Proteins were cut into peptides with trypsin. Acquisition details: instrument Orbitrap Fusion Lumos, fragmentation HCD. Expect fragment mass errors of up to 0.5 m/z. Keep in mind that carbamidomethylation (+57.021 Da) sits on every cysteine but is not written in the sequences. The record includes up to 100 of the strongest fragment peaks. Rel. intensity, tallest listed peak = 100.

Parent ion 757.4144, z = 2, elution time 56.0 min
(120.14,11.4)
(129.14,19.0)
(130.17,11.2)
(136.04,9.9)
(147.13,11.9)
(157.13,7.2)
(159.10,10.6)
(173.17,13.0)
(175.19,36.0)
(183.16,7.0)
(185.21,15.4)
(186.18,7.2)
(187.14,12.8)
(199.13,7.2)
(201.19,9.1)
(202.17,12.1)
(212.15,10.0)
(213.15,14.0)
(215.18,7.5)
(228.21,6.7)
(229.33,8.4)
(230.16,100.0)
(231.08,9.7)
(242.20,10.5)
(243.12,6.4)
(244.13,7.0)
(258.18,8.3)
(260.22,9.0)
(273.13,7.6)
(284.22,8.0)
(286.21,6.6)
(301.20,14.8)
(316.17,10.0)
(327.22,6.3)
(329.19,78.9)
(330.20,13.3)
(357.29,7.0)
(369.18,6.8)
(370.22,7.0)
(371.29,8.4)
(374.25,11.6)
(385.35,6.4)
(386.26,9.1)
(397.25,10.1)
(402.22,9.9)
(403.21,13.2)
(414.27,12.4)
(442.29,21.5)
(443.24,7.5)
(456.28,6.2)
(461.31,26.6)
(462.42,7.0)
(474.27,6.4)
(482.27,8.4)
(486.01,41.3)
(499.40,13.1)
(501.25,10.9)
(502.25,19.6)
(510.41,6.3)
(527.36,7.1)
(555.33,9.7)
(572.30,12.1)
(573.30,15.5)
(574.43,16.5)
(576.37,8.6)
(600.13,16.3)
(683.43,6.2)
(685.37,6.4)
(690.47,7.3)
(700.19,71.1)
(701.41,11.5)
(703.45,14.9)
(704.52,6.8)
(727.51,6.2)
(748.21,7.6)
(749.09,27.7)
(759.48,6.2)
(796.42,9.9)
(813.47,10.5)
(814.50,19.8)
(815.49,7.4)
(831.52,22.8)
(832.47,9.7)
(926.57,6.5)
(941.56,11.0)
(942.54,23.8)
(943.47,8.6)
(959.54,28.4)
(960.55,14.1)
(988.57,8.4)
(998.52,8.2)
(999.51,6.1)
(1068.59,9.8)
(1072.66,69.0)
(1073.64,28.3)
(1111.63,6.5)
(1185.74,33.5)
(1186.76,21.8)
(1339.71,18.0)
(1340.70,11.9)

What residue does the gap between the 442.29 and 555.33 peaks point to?
That is a gap of 113.04, so it matches leucine or isoleucine (L/I) (residue mass 113.08).

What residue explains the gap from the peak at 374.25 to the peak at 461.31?
Difference 87.06, in line with serine (S) (residue mass 87.03).

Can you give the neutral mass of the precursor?
In daltons, 1512.814, from (m/z − 1.00728) × 2.

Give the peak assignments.
147.13 (y1 +K), 260.22 (y2 +L), 374.25 (y3 +N), 461.31 (y4 +S), 574.43 (y5 +I), 703.45 (y6 +E), 831.52 (y7 +Q), 959.54 (y8 +Q), 1072.66 (y9 +L), 1185.74 (y10 +I), 700.19 (y12^2+ +NV), 230.16 (b2 +DN), 329.19 (b3 +V), 442.29 (b4 +I), 555.33 (b5 +L), 683.43 (b6 +Q), 129.14 (y1-H2O), 242.20 (y2-H2O), 357.29 (y3-NH3), 685.37 (y6-H2O), 813.47 (y7-H2O), 814.50 (y7-NH3), 941.56 (y8-H2O), 942.54 (y8-NH3), 212.15 (b2-H2O), 213.15 (b2-NH3), 202.17 (a2), 301.20 (a3), 414.27 (a4), 527.36 (a5), 462.42 (y4 13C), 704.52 (y6 13C), 815.49 (y7-NH3 13C), 832.47 (y7 13C), 943.47 (y8-NH3 13C), 960.55 (y8 13C), 1073.64 (y9 13C), 1186.76 (y10 13C)

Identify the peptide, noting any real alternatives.
DNVILQQEISNLK (confidence 0.99)